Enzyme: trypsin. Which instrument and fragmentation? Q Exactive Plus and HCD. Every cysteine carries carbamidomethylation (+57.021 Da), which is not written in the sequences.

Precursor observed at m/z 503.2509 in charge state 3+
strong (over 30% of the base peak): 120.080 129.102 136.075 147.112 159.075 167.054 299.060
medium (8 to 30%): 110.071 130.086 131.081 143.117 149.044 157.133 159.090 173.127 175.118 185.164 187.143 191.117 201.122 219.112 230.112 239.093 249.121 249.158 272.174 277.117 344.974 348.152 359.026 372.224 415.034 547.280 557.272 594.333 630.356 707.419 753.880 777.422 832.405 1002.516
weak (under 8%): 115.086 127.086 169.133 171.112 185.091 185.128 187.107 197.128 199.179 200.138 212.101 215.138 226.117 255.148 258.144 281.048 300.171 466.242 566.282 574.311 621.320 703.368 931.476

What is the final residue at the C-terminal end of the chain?
K = lysine.

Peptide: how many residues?
It has 14 residues.

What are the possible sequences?
TGAFEAVELRDGDK
Reliability: confident
Alternative assignments: none in contention

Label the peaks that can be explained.
- 147.11: y1 +K
- 703.37: y6
- 832.41: y7 +E
- 931.48: y8 +V
- 466.24: y8++
- 1002.52: y9 +A
- 566.28: y10++ +E
- 159.08: b2 +TG
- 230.11: b3 +A
- 129.10: y1-H2O
- 130.09: y1-NH3
- 557.27: y10-H2O++
- 212.10: b3-H2O
- 131.08: a2
- 348.15: AFE internal
- 120.08: Imm-F